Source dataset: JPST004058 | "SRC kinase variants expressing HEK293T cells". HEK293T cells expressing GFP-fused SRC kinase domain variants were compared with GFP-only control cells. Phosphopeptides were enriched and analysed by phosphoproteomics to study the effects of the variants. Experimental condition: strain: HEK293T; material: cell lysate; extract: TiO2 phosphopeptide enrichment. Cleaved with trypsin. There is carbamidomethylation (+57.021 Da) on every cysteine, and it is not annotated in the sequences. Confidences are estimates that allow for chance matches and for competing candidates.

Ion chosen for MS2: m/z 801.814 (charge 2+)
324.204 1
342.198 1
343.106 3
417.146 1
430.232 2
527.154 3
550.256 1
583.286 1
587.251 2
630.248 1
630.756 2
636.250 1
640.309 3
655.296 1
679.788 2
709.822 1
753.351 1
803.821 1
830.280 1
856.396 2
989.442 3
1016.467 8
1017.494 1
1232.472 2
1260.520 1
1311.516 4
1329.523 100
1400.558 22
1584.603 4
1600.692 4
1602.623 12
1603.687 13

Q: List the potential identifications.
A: {"DSAPY[Phospho]GEYGSWYK": "very strong"}

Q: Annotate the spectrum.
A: {"527.154": "int. PY[Phospho]GE", "583.286": "y4", "640.309": "y5", "989.442": "y8", "1232.472": "y9", "1311.516": "y10-H2O", "1329.523": "y10", "1400.558": "y11", "1602.623": "precursor"}

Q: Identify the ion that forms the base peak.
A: m/z 1329.523 corresponds to y10, i.e. the last 10 residues (PYGEYGSWYK), charge 1+.